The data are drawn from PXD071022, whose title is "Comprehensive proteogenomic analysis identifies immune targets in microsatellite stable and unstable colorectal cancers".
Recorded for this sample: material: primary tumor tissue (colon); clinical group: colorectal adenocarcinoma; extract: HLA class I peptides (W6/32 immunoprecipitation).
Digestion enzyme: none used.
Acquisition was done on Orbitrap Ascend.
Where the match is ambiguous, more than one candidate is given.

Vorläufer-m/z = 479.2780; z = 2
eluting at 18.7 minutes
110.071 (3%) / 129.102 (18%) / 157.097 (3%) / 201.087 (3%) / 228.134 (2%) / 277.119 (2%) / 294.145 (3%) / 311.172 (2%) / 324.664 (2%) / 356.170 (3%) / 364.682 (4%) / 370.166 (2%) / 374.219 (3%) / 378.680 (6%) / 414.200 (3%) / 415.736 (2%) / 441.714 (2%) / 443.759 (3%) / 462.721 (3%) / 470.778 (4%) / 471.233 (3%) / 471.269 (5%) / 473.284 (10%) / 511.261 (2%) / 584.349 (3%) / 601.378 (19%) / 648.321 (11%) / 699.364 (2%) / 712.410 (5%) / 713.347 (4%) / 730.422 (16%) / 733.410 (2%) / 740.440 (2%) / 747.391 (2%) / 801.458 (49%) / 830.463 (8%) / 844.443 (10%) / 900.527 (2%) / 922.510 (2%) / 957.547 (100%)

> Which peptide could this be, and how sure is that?
GVAEKVRQA
Match confidence: very strong, 99%

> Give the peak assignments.
ion	m/z
y4	473.284
y5	601.378
y6	730.422
y7	801.458
y8	900.527
b2	157.097
b3	228.134
b7	740.440
y2-NH3	201.087
y6-H2O	712.410
a2	129.102
prec	957.547
Probably mixed in: NPVHNGHAL (2+), giving b3 311.172, y5 511.261, y6 648.321, y7 747.391, y8 844.443